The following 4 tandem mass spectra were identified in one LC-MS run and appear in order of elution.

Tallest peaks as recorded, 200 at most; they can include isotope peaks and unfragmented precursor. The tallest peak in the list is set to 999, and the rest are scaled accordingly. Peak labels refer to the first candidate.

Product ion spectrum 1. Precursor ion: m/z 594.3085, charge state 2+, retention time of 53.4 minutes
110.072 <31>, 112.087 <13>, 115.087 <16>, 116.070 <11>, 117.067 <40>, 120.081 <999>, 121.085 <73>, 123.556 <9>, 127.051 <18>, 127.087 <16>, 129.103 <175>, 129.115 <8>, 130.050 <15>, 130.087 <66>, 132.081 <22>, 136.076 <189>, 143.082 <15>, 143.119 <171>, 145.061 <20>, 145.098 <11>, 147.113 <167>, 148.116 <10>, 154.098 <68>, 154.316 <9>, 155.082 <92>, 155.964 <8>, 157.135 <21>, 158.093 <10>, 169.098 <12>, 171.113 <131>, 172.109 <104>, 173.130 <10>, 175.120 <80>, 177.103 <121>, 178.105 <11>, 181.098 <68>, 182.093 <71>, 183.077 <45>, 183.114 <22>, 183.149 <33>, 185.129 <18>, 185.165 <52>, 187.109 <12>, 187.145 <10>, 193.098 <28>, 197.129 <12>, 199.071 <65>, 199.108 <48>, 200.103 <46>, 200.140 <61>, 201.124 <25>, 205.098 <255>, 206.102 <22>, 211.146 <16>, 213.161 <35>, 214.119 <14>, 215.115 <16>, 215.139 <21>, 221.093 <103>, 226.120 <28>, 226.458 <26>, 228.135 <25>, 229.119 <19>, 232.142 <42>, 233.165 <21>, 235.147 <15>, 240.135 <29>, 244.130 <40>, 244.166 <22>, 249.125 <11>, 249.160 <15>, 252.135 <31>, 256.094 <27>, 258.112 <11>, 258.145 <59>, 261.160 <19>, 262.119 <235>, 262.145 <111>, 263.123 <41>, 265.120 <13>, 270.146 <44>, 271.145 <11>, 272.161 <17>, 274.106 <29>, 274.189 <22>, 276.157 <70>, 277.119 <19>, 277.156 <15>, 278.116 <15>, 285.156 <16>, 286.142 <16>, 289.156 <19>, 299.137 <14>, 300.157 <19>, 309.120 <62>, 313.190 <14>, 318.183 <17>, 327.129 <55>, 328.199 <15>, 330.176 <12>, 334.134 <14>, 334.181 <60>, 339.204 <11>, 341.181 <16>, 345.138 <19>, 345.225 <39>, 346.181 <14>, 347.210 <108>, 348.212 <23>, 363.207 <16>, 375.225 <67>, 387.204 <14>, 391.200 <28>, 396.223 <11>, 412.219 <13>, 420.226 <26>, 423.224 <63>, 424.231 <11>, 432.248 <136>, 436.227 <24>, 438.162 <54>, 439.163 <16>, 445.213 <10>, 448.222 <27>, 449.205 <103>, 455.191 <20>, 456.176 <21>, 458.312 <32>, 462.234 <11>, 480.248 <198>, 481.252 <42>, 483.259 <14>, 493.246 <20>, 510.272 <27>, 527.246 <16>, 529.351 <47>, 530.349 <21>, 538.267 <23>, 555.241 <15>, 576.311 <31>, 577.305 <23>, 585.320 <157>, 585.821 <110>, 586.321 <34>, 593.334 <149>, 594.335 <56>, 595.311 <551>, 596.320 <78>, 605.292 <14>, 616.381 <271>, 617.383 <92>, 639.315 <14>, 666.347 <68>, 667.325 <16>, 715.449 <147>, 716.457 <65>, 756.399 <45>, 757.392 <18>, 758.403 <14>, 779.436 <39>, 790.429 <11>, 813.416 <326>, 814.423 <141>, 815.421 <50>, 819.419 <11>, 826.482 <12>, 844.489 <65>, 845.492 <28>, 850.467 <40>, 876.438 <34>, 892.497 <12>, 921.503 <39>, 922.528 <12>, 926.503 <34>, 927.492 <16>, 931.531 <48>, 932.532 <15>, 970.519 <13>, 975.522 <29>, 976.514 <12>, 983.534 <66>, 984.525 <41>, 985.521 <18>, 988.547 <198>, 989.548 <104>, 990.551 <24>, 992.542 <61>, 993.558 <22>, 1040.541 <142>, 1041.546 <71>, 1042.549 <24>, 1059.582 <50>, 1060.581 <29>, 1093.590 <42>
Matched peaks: 147.113 y1 +K; 276.157 y2 +E; 423.224 y3 +F; 480.248 y4 +G; 756.399 y6 +YL; 813.416 y7 +G; 926.503 y8 +I; 983.534 y9 +G; 1040.541 y10 +G; 205.098 b2 +FG; 262.119 b3 +G; 129.103 y1-18; 130.087 y1-17; 258.145 y2-18; 462.234 y4-18; 576.311 y5-17; 483.259 y9-18^2+; 177.103 a2; 228.135 internal GGI; 285.156 internal GGIG; 318.183 internal LGF; 391.200 internal GIGY; 120.081 imm(F); 136.076 imm(Y); 121.085 imm(F) isotope; 148.116 y1 isotope; 178.105 a2 isotope; 206.102 b2 isotope; 263.123 b3 isotope; 424.231 y3 isotope; 481.252 y4 isotope; 814.423 y7 isotope; 815.421 y7 2nd isotope; 1041.546 y10 isotope; 1042.549 y10 2nd isotope
Leading candidate: FGGIGYLGFEK, 99%
Monoisotopic mass: 1186.6023 Da | Backbone bonds with an ion: 9 of 10 | Precursor neutral mass: 1186.602 Da

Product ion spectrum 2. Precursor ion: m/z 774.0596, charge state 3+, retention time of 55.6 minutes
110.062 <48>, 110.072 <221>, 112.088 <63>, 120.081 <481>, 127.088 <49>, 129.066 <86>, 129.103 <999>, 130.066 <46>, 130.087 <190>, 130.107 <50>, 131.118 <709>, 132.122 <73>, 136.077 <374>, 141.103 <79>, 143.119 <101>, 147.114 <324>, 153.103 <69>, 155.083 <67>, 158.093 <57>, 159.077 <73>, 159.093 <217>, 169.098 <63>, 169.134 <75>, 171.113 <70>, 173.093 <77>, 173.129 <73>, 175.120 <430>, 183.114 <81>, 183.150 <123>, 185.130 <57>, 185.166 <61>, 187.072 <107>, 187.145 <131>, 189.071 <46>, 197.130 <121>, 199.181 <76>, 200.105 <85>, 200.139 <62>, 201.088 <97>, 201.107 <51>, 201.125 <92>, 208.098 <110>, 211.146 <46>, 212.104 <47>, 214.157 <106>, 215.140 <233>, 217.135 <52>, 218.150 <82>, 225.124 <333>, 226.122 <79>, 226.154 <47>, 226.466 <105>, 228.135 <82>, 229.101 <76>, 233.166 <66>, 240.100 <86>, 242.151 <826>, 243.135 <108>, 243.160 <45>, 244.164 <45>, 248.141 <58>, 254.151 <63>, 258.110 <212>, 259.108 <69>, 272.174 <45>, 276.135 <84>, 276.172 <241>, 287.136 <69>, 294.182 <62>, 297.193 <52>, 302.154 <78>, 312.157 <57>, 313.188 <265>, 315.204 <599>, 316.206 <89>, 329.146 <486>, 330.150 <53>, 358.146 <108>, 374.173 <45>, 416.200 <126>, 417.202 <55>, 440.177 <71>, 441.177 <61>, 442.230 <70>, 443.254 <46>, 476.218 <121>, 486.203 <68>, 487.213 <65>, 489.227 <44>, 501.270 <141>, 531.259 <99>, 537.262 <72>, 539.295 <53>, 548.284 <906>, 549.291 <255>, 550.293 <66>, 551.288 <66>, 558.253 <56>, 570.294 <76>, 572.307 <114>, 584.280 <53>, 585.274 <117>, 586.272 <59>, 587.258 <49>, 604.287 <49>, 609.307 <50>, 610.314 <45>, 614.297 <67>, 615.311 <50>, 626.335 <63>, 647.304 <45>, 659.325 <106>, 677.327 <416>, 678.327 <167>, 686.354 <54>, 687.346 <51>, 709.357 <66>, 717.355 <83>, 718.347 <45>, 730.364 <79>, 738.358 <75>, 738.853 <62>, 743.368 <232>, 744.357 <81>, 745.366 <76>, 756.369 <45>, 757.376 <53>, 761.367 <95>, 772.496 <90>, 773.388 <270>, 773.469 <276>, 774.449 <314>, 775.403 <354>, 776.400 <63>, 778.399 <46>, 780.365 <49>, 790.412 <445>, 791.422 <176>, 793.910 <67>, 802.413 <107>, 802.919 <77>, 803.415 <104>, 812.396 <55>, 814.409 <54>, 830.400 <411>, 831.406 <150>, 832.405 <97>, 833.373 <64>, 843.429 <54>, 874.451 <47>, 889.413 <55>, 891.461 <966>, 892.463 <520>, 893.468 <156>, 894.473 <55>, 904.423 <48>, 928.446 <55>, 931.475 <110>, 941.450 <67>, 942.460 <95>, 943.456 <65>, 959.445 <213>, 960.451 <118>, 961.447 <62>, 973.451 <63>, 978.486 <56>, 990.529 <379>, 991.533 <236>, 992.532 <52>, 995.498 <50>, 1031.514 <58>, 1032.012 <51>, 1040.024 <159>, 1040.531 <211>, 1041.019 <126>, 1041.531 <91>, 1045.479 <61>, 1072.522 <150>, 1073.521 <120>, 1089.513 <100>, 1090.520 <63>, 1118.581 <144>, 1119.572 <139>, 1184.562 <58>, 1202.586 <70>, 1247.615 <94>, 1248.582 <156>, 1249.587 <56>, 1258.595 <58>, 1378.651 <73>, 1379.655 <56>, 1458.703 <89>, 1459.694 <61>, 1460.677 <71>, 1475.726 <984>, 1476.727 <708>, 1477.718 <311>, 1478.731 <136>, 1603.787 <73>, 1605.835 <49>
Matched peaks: 175.120 y1 +R; 226.122 y3^2+ +FE; 548.284 y4 +P; 677.327 y5 +E; 790.412 y6 +L; 891.461 y7 +T; 990.529 y8 +V; 1118.581 y9 +Q; 1247.615 y10 +E; 1475.726 y12 +PM; 738.358 y12^2+; 802.413 y13^2+ +K; 1040.024 y17^2+; 242.151 b2 +LQ; 313.188 b3 +A; 442.230 b4 +E; 570.294 b5 +Q; 717.355 b6 +F; 1202.586 b10; 158.093 y1-17; 287.136 y2-17; 531.259 y4-17; 659.325 y5-18; 551.288 y9-17^2+; 615.311 y10-18^2+; 1458.703 y12-17; 793.910 y13-17^2+; 931.475 y15-17^2+; 995.498 y16-18^2+; 1031.514 y17-17^2+; 225.124 b2-17; 757.376 b13-17^2+; 214.157 a2; 173.093 internal AE-28; 173.129 internal VT-28; 183.114 internal VT-18; 187.145 internal TL-28; 197.130 internal TL-18; 200.105 internal QA; 200.139 internal QV-28; 201.088 internal AE; 201.107 internal PM-28; 201.125 internal VT; 215.140 internal TL; 226.154 internal KP; 228.135 internal QV; 229.101 internal PM; 240.100 internal EQ-18; 243.135 internal LE; 248.141 internal QF-28; 258.110 internal EQ; 276.135 internal QF; 276.172 internal FK; 329.146 internal QAE; 358.146 internal PME; 374.173 internal EPF; 443.254 internal VTLE; 476.218 internal AEQF; 486.203 internal PMEQ; 585.274 internal PMEQV; 112.088 imm(R-17); 120.081 imm(F); 330.150 internal QAE isotope; 549.291 y4 isotope; 550.293 y4 2nd isotope; 678.327 y5 isotope; 738.853 y12^2+ isotope; 791.422 y6 isotope; 802.919 y13^2+ isotope; 803.415 y13^2+ 2nd isotope; 892.463 y7 isotope; 893.468 y7 2nd isotope; 894.473 y7 3rd isotope; 991.533 y8 isotope; 992.532 y8 2nd isotope; 1032.012 y17-17^2+ isotope; 1040.531 y17^2+ isotope; 1459.694 y12-17 isotope; 1476.727 y12 isotope; 1477.718 y12 2nd isotope; 1478.731 y12 3rd isotope
Leading candidate: LQAEQFKPMEQVTLEPFER, 99%
Monoisotopic mass: 2319.1569 Da | Backbone bonds with an ion: 15 of 18 | Precursor neutral mass: 2319.157 Da
Likely co-fragmented peptide: MGINPIMM[Oxidation]SAGELESGNAGEPAK, charge 3, m/z 774.02; its peaks: 147.114 y1; 189.071 b2; 218.150 y2; 302.154 b3; 315.204 y3; 416.200 b4; 501.270 y5; 572.307 y6; 626.335 b6; 743.368 y8; 830.400 y9; 959.445 y10; 1258.595 y13

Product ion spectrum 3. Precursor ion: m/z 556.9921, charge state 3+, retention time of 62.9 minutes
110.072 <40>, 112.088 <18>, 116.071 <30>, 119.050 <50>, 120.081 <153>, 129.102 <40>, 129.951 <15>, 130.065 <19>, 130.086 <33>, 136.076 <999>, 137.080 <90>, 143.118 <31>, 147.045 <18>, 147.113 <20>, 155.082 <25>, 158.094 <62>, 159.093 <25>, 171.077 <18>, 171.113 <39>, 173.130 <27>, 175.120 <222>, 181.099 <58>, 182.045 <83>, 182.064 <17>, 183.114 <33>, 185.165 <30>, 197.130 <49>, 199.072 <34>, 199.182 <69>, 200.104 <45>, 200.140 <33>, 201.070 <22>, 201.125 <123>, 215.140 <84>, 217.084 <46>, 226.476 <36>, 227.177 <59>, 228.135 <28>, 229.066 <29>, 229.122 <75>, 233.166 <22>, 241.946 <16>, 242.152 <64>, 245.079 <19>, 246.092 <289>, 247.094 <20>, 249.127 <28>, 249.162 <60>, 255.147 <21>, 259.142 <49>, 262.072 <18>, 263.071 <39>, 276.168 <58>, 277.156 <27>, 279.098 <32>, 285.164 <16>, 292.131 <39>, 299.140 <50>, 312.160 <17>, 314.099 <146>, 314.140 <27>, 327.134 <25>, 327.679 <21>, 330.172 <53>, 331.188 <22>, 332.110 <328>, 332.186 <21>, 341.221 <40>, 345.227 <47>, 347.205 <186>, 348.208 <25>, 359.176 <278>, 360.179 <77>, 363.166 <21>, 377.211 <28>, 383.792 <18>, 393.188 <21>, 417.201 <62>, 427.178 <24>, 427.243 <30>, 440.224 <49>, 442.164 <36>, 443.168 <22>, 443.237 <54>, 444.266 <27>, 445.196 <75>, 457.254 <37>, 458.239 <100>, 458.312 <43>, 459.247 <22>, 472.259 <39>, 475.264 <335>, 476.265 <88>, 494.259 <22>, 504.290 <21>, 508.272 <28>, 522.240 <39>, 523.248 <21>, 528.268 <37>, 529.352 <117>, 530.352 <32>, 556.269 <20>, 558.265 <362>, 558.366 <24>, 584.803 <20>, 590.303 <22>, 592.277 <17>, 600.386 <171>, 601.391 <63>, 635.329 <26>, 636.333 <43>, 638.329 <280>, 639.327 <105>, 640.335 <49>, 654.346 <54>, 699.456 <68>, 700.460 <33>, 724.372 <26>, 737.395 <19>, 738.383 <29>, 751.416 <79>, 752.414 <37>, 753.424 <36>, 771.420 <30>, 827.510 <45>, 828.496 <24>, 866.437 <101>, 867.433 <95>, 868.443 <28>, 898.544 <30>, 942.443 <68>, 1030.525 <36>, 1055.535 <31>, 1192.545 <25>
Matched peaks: 175.120 y1 +R; 345.227 y3 +AV; 458.312 y4 +I; 529.352 y5 +A; 600.386 y6 +A; 699.456 y7 +V; 827.510 y8 +Q; 898.544 y9 +A; 171.113 b2 +LG; 228.135 b3 +G; 771.420 b8; 158.094 y1-17; 440.224 b5-18; 654.346 b7-18; 143.118 a2; 200.140 a3; 112.088 imm(R-17); 530.352 y5 isotope; 601.391 y6 isotope; 700.460 y7 isotope
Leading candidate: LGGETLTVAQVAAIAVR, 90%
Monoisotopic mass: 1667.9570 Da | Backbone bonds with an ion: 10 of 16 | Precursor neutral mass: 1667.954 Da

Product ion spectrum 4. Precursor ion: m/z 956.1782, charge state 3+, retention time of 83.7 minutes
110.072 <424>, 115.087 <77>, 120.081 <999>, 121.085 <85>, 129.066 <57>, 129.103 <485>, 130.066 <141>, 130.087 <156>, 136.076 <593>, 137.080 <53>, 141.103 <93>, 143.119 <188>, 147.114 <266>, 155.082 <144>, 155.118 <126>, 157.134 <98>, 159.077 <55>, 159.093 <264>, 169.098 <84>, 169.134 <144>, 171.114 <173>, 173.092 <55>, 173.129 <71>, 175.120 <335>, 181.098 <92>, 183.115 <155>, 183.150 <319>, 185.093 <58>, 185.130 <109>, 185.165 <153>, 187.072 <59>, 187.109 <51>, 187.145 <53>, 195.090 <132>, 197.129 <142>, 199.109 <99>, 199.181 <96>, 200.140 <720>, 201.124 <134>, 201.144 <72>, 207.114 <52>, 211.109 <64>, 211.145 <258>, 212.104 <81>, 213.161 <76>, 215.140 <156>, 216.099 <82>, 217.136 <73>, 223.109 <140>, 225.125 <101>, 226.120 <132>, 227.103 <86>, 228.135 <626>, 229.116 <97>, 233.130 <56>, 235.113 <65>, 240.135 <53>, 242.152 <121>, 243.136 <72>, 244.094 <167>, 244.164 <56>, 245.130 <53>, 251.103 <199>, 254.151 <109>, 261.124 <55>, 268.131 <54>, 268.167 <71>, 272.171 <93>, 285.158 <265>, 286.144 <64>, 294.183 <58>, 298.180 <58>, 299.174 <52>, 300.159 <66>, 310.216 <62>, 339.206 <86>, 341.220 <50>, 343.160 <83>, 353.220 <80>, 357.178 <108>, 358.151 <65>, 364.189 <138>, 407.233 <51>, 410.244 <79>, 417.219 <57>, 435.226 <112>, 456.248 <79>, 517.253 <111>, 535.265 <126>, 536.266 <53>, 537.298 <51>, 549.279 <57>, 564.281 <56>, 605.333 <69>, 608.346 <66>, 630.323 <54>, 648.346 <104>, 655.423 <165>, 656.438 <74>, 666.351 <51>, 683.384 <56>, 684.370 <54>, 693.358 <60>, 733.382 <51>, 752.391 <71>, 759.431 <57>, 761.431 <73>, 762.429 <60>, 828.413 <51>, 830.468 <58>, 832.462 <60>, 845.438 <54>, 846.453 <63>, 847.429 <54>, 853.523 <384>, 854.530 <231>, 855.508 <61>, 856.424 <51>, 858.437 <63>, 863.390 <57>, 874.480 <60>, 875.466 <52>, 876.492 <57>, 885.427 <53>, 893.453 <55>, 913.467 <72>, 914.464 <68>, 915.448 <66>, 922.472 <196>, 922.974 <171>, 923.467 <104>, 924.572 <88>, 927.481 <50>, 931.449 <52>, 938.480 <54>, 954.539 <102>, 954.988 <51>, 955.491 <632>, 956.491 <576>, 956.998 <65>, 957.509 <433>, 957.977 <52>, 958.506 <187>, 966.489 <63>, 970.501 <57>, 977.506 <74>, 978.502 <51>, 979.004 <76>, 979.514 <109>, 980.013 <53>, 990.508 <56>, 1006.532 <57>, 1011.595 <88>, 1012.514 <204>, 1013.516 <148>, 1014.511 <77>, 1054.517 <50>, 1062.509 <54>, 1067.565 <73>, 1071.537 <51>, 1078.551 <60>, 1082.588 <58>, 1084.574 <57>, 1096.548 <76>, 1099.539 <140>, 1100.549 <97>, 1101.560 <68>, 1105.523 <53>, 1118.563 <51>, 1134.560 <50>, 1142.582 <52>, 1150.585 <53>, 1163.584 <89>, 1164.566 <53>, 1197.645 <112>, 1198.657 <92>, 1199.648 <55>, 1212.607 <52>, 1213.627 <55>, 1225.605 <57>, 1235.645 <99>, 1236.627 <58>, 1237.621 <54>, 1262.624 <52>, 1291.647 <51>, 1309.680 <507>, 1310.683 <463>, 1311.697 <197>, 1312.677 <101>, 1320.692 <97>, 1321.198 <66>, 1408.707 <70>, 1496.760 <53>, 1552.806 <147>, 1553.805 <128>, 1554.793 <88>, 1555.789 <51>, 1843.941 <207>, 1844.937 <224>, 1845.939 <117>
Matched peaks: 175.120 y1 +R; 272.171 y2 +P; 752.391 y5 +FFW; 915.448 y6 +Y; 1012.514 y7 +P; 1099.539 y8 +S; 1309.680 y10 +PL; 1552.806 y13 +GSV; 845.438 y14^2+ +H; 1843.941 y16 +PG; 922.472 y16^2+; 979.004 y17^2+ +L; 228.135 b2 +NI; 285.158 b3 +G; 683.384 b7; 913.467 y16-18^2+; 970.501 y17-17^2+; 1197.645 y21-18^2+; 211.109 b2-17; 268.131 b3-17; 666.351 b7-17; 200.140 a2; 268.167 internal LPG; 298.180 internal PLS; 310.216 internal VLP; 341.220 internal QVL; 357.178 internal LDQ; 456.248 internal LDQV; 535.265 internal PGHGSV; 110.072 imm(H); 120.081 imm(F); 136.076 imm(Y); 159.093 imm(W); 121.085 imm(F) isotope; 137.080 imm(Y) isotope; 201.144 a2 isotope; 536.266 internal PGHGSV isotope; 922.974 y16^2+ isotope; 979.514 y17^2+ isotope; 980.013 y17^2+ 2nd isotope; 1013.516 y7 isotope; 1014.511 y7 2nd isotope; 1100.549 y8 isotope; 1101.560 y8 2nd isotope; 1310.683 y10 isotope; 1311.697 y10 2nd isotope; 1553.805 y13 isotope; 1844.937 y16 isotope; 1845.939 y16 2nd isotope
Leading candidate: NIGLGLDQVLPGHGSVPLSPYFFWPR, 90%
Monoisotopic mass: 2865.4966 Da | Backbone bonds with an ion: 14 of 25 | Precursor neutral mass: 2865.513 Da

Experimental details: Peptides were produced with trypsin as the protease. These are HCD spectra.